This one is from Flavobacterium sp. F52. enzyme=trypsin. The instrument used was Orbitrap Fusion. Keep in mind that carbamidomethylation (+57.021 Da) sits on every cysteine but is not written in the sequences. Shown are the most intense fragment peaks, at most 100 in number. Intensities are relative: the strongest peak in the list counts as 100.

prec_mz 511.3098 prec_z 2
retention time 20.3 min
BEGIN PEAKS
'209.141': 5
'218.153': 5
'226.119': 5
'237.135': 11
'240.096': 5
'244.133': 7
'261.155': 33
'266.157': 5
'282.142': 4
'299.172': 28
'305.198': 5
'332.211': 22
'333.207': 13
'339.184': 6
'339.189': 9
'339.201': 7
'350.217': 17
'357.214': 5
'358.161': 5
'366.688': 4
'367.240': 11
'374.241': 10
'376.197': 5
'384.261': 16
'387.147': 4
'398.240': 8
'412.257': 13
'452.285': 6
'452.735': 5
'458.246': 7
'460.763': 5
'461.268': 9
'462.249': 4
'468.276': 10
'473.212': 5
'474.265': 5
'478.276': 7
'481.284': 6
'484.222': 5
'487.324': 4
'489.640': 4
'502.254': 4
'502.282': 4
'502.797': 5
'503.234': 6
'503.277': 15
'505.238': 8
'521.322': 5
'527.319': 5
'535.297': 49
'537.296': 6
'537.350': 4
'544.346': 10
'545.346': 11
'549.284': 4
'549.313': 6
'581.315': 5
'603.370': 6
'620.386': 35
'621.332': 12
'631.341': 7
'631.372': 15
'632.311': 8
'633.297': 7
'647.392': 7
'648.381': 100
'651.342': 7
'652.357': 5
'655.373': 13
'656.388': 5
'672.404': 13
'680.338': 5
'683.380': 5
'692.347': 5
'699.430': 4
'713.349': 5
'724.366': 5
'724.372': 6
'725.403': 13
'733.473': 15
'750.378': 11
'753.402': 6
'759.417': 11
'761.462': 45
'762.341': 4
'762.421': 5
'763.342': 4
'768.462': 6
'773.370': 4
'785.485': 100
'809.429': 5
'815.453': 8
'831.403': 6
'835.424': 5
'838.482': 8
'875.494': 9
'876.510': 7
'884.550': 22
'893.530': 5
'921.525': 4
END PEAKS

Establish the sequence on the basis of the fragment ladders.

For the precursor at m/z 511.3098 in charge state 2+, the neutral mass is 1020.605 Da.

y series read C-terminus first; origin at water plus a proton (19.018):
y2 261.155: +242.137 = possibly E + L/I, or K + N (order not shown)
y3 374.241: +113.086 = L/I
y4 487.324: +113.083 = L/I
y5 544.346: +57.022 = G
y6 672.404: +128.058 = Q
y7 785.485: +113.081 = L/I
y8 884.550: +99.065 = V
From the last y ion to the intact peptide (MH+): 137.06 = H

The b series is read from the N-terminus and starts from a proton (1.007):
b2 237.135: +236.128 = possibly H + V (order not shown)
b3 350.217: +113.082 = L/I
b4 478.276: +128.059 = Q
b5 535.297: +57.021 = G
b6 648.381: +113.084 = L/I
b7 761.462: +113.081 = L/I
b8 875.494: +114.032 = N
Between the last b ion and the whole peptide (MH+ - H2O): 128.11 = K

Calculated mass 1020.608 Da; matched peptide HVLQGLINK. Telling L from I takes more than these masses.

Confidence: near certain
Peak identities:
ion	m/z
a2	209.141
b2	237.135
y2-17	244.133
y2	261.155
int(LQG)	299.172
b3-18	332.211
b3	350.217
y3-17	357.214
y3	374.241
int(VLQG)	398.240
int(LQGL)	412.257
b4	478.276
y4	487.324
parent-17(2+)	502.797
y5-17	527.319
b5	535.297
y5	544.346
a6	620.386
b6	648.381
y6-17	655.373
y6	672.404
a7	733.473
b7	761.462
y7-17	768.462
y7	785.485
b8	875.494
y8	884.550